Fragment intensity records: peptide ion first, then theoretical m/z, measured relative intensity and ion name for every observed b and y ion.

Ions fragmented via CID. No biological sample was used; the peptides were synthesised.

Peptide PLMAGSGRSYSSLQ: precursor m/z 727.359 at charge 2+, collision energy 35
m=211.144;h=11 b2
m=260.160;h=14 y2
m=342.185;h=21 b3
m=347.193;h=8 y3
m=413.222;h=20 b4
m=429.219;h=2 b9(2+)
m=434.225;h=12 y4
m=449.225;h=1 y8(2+)
m=470.243;h=6 b5
m=521.252;h=2 y10(2+)
m=557.275;h=11 b6
m=597.782;h=41 b12(2+)
m=614.297;h=2 b7
m=622.290;h=24 y12(2+)
m=654.324;h=58 b13(2+)
m=678.832;h=5 y13(2+)
m=684.320;h=12 y6
m=770.398;h=21 b8
m=840.421;h=8 y7
m=857.430;h=13 b9
m=897.442;h=38 y8
m=984.474;h=35 y9
m=1020.493;h=55 b10
m=1041.496;h=99 y10
m=1107.525;h=37 b11
m=1112.533;h=73 y11
m=1194.557;h=40 b12
m=1243.574;h=72 y12
m=1307.641;h=100 b13
m=1356.658;h=5 y13

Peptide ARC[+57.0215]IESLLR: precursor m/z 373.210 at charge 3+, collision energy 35
m=144.605;h=1 y2(2+)
m=175.119;h=11 y1
m=201.147;h=8 y3(2+)
m=228.146;h=5 b2
m=244.663;h=19 y4(2+)
m=251.134;h=8 b4(2+)
m=288.203;h=32 y2
m=309.184;h=6 y5(2+)
m=315.655;h=100 b5(2+)
m=359.171;h=21 b6(2+)
m=365.727;h=1 y6(2+)
m=388.176;h=6 b3
m=401.287;h=11 y3
m=415.713;h=15 b7(2+)
m=445.742;h=16 y7(2+)
m=472.255;h=7 b8(2+)
m=488.319;h=82 y4
m=501.260;h=19 b4
m=617.362;h=11 y5
m=630.303;h=10 b5
m=717.335;h=1 b6
m=730.446;h=1 y6
m=830.419;h=1 b7

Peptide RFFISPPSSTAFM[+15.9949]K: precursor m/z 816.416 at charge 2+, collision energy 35
m=294.148;h=18 y2
m=304.177;h=10 b2
m=394.186;h=7 y7(2+)
m=423.237;h=8 b7(2+)
m=441.217;h=17 y3
m=451.245;h=17 b3
m=491.239;h=13 y9(2+)
m=510.269;h=8 b9(2+)
m=512.254;h=11 y4
m=564.329;h=33 b4
m=591.297;h=7 y11(2+)
m=596.311;h=27 b11(2+)
m=613.301;h=22 y5
m=651.361;h=100 b5
m=664.831;h=24 y12(2+)
m=669.846;h=54 b12(2+)
m=700.333;h=35 y6
m=738.366;h=28 y13(2+)
m=743.363;h=29 b13(2+)
m=748.414;h=17 b6
m=787.365;h=36 y7
m=845.467;h=9 b7
m=884.418;h=12 y8
m=932.499;h=14 b8
m=981.471;h=82 y9
m=1019.531;h=33 b9
m=1068.503;h=25 y10
m=1120.579;h=17 b10
m=1181.587;h=6 y11
m=1191.616;h=44 b11
m=1328.656;h=10 y12
m=1338.684;h=33 b12
m=1475.724;h=7 y13
m=1485.719;h=28 b13

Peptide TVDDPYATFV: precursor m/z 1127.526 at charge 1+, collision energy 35
m=316.150;h=1 b3
m=366.202;h=1 y3
m=431.177;h=2 b4
m=437.239;h=1 y4
m=528.230;h=1 b5
m=600.303;h=1 y5
m=691.293;h=14 b6
m=697.356;h=32 y6
m=762.330;h=52 b7
m=812.383;h=6 y7
m=863.378;h=74 b8
m=927.409;h=3 y8
m=1010.447;h=100 b9
m=1026.478;h=1 y9

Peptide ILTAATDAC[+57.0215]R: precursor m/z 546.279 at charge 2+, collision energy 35
m=175.119;h=5 y1
m=227.175;h=29 b2
m=311.634;h=2 y5(2+)
m=328.223;h=15 b3
m=335.150;h=7 y2
m=347.153;h=1 y6(2+)
m=382.671;h=3 y7(2+)
m=399.260;h=9 b4
m=406.187;h=14 y3
m=433.195;h=34 y8(2+)
m=470.297;h=22 b5
m=489.737;h=8 y9(2+)
m=521.214;h=28 y4
m=571.345;h=6 b6
m=622.261;h=67 y5
m=686.372;h=8 b7
m=693.298;h=61 y6
m=757.409;h=3 b8
m=764.336;h=30 y7
m=865.383;h=100 y8
m=917.440;h=3 b9
m=978.467;h=2 y9

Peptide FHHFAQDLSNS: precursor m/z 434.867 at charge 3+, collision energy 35
m=143.071;h=1 b2(2+)
m=211.600;h=1 b3(2+)
m=220.093;h=2 y2
m=285.135;h=3 b2
m=307.125;h=5 y3
m=320.653;h=20 b5(2+)
m=384.682;h=11 b6(2+)
m=422.194;h=3 b3
m=442.196;h=9 b7(2+)
m=498.738;h=35 b8(2+)
m=535.236;h=1 y5
m=542.254;h=63 b9(2+)
m=569.262;h=4 b4
m=599.275;h=100 b10(2+)
m=640.299;h=2 b5
m=663.294;h=1 y6
m=734.332;h=1 y7
m=768.358;h=1 b6
m=881.400;h=1 y8
m=883.385;h=1 b7
m=996.469;h=1 b8

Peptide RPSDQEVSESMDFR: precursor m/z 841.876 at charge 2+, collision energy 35
m=254.161;h=4 b2
m=322.187;h=57 y2
m=341.193;h=7 b3
m=406.698;h=1 b7(2+)
m=436.184;h=4 y7(2+)
m=437.214;h=3 y3
m=450.215;h=2 b8(2+)
m=456.220;h=27 b4
m=550.240;h=8 y9(2+)
m=558.252;h=5 b10(2+)
m=568.255;h=8 y4
m=584.279;h=5 b5
m=614.269;h=13 y10(2+)
m=655.287;h=21 y5
m=671.783;h=4 y11(2+)
m=681.286;h=4 b12(2+)
m=713.321;h=25 b6
m=715.299;h=50 y12(2+)
m=754.820;h=7 b13(2+)
m=763.825;h=5 y13(2+)
m=784.329;h=13 y6
m=812.390;h=19 b7
m=871.361;h=3 y7
m=899.422;h=4 b8
m=970.430;h=19 y8
m=1028.464;h=13 b9
m=1099.472;h=11 y9
m=1115.496;h=3 b10
m=1227.531;h=27 y10
m=1246.537;h=4 b11
m=1342.558;h=3 y11
m=1361.564;h=100 b12
m=1429.590;h=3 y12
m=1508.632;h=9 b13
m=1526.643;h=5 y13

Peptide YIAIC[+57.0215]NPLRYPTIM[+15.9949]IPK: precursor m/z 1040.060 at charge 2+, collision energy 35
m=348.192;h=7 b3
m=357.250;h=6 y3
m=461.276;h=3 b4
m=504.285;h=18 y4
m=551.297;h=2 b9(2+)
m=617.369;h=6 y5
m=621.307;h=5 b5
m=624.363;h=2 y10(2+)
m=632.829;h=3 b10(2+)
m=681.355;h=7 b11(2+)
m=718.417;h=7 y6
m=729.911;h=12 y12(2+)
m=731.879;h=17 b12(2+)
m=735.349;h=25 b6
m=788.421;h=24 b13(2+)
m=809.926;h=4 y13(2+)
m=815.470;h=34 y7
m=832.402;h=6 b7
m=861.939;h=91 b14(2+)
m=866.468;h=13 y14(2+)
m=918.481;h=37 b15(2+)
m=945.486;h=12 b8
m=958.528;h=22 y16(2+)
m=967.007;h=20 b16(2+)
m=978.533;h=37 y8
m=1101.587;h=92 b9
m=1134.634;h=11 y9
m=1247.718;h=9 y10
m=1264.651;h=85 b10
m=1344.771;h=28 y11
m=1361.703;h=11 b11
m=1458.814;h=11 y12
m=1462.751;h=21 b12
m=1575.835;h=44 b13
m=1618.844;h=9 y13
m=1722.871;h=18 b14
m=1802.966;h=1 y15
m=1835.955;h=100 b15

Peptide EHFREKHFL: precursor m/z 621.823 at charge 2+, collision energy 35
m=267.109;h=11 b2
m=279.170;h=25 y2
m=285.643;h=7 b4(2+)
m=414.177;h=4 b3
m=414.212;h=4 b6(2+)
m=415.238;h=3 y6(2+)
m=416.229;h=71 y3
m=482.741;h=9 b7(2+)
m=488.772;h=6 y7(2+)
m=544.324;h=17 y4
m=556.275;h=100 b8(2+)
m=557.301;h=67 y8(2+)
m=570.278;h=3 b4
m=673.367;h=2 y5
m=699.321;h=27 b5
m=827.416;h=100 b6
m=829.468;h=13 y6
m=964.475;h=16 b7
m=976.536;h=14 y7